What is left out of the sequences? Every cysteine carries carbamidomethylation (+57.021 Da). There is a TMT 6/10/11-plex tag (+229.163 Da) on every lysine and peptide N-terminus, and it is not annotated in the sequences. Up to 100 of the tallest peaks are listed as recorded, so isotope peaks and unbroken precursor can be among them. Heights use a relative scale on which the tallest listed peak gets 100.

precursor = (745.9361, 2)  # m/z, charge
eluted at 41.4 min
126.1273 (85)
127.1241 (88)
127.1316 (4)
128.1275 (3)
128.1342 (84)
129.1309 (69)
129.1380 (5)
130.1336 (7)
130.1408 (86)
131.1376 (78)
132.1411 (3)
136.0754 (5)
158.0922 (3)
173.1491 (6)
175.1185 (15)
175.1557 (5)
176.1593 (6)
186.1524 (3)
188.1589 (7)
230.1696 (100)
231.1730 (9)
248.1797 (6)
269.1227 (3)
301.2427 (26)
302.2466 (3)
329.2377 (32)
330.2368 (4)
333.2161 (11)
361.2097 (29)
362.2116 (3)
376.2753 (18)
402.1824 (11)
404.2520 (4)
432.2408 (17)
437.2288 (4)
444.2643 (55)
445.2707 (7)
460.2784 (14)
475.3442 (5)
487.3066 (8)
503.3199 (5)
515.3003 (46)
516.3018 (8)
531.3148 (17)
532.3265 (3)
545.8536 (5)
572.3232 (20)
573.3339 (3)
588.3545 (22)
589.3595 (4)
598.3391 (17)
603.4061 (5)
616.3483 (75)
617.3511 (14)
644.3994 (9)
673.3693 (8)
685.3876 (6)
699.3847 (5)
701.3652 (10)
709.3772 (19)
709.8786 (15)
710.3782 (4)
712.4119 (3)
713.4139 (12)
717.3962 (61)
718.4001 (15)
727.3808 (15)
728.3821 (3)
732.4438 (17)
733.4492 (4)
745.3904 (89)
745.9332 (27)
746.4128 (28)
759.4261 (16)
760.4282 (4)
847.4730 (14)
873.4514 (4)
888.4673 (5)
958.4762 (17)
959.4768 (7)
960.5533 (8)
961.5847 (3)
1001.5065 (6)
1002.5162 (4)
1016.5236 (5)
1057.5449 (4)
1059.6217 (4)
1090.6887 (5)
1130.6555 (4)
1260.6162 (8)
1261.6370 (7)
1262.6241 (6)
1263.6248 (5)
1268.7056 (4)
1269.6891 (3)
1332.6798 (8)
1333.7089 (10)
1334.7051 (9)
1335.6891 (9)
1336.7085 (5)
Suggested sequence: MAVLN(deam)EQVK
Chance of being right: 0.99
Mods: deamidation on N5
Precursor error: -0.2 ppm
Backbone bonds with an ion: 8 of 8
Protein: Nuclear autoantigenic sperm protein (NASP, P49321)
Residues: 618-626
Organism: Homo sapiens
Matched peaks:
reporter ion 126.1273
reporter ion 127.1241
reporter ion 127.1316
reporter ion 128.1275
reporter ion 128.1342
reporter ion 129.1309
reporter ion 129.1380
reporter ion 130.1336
reporter ion 130.1408
reporter ion 131.1376
reporter ion iso1 132.1411
tag ion 230.1696
tag ion iso1 231.1730
a(1) 333.2161
b(1) 361.2097
b(1) iso1 362.2116
y(1) 376.2753
a(2) 404.2520
y(2) 475.3442
a(3) 503.3199
b(3) 531.3148
y(3) 603.4061
b(4) 644.3994
y(4) 732.4438
y(4) iso1 733.4492
prec 2+ 745.9332
b(5) 759.4261
b(5) iso1 760.4282
y(5) 847.4730
b(6) 888.4673
y(6) 960.5533
b(7) 1016.5236
y(7) 1059.6217
y(8) 1130.6555

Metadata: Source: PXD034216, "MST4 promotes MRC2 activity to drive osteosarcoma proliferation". The sample was prepared from Homo sapiens. Experimental condition: strain: SaOS-2; material: osteosarcoma cells; tmt mix: MST4 overexpression and empty vector control, three replicates each. Enzyme: trypsin. Mass spectrometer: Orbitrap Fusion. Fragmentation method: HCD.